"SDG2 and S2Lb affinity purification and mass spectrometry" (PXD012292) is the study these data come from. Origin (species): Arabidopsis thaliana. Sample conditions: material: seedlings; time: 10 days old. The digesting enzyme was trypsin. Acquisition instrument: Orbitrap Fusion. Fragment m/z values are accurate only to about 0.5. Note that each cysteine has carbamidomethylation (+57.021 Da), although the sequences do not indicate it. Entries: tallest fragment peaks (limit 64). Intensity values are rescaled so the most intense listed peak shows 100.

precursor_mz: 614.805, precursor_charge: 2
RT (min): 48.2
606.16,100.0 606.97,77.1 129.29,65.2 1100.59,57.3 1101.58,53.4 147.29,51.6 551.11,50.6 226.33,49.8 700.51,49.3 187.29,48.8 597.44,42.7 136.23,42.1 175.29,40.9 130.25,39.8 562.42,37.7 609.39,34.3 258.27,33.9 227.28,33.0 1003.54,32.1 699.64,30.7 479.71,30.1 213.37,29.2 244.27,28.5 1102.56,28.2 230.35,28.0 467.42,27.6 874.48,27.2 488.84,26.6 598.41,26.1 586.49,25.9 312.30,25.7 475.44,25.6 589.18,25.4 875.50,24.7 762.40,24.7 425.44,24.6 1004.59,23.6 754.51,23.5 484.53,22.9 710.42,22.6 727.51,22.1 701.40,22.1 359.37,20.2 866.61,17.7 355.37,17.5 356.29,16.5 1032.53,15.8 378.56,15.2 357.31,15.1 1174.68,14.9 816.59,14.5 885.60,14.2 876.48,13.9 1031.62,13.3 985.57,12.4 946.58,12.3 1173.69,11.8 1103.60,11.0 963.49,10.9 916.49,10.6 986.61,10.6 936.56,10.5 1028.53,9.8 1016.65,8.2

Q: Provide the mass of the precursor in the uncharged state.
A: 1227.595 Da, the result of (m/z minus 1.00728) times 2.

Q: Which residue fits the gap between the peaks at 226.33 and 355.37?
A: Gap: 129.04 | Match: glutamate (E) | Residue mass: 129.04

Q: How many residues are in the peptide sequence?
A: The peptide has 9 residues.

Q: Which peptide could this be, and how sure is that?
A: KPEFEEFFR (almost certain, 99%)

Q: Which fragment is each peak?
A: y1 (175.29), y5 (727.51), y6 (874.48), y7 (1003.54), y8 (1100.59), y8^2+ (551.11), b2 (226.33), b3 (355.37), y5-NH3 (710.42), y7-H2O (985.57), precursor-H2O^2+ (606.16), y7 isotope (1004.59)

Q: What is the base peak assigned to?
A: Assignment for m/z 606.16: precursor-H2O^2+, i.e. the whole peptide after loss of water.